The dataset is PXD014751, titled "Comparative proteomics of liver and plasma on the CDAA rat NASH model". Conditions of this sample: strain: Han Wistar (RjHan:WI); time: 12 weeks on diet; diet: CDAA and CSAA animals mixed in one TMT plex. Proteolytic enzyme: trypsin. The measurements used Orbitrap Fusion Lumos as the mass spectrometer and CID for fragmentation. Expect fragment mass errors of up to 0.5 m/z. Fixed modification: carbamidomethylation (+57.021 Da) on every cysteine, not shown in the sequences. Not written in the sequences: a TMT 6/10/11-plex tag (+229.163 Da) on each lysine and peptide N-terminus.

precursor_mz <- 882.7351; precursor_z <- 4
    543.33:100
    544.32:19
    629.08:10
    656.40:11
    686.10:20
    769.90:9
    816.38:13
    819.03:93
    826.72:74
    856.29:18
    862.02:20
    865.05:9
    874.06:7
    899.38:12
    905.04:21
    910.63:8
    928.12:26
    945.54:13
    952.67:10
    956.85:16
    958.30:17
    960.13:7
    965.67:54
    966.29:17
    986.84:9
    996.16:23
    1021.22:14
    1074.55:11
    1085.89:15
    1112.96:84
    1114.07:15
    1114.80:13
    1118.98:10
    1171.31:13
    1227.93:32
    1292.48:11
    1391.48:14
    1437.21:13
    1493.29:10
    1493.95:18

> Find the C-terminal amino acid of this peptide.
Arginine, i.e. R.

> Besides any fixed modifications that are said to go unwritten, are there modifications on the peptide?
No, none to report.

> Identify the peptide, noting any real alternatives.
LSLELGGKNPAIIFEDANLEECIPATVR [99%]

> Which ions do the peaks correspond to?
- y5 or b3, 543.33
- b12^2+, 826.72
- b19^2+, 1227.93
- b9^2+, 686.10
- b14^2+, 956.85
- b15^2+, 1021.22
- y7, 816.38
- b18^2+, 1171.31
- y8, 945.54
- b22^2+, 1437.21
- b7, 899.38
- y9, 1074.55
- y6, 656.40
- b20^2+, 1292.48
- b8^2+, 629.08
- y25^2+ or b23^2+, 1493.29
- b11^2+, 769.90

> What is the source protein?
2-aminomuconic semialdehyde dehydrogenase (Aldh8a1, D3ZXY4), residues 250 to 277; number of other genes with the same peptide: 1.

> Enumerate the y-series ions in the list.
y6, y7, y8 and y9.

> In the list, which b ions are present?
b7, b8, b9, b11, b12, b14, b15, b18, b19, b20 and b22.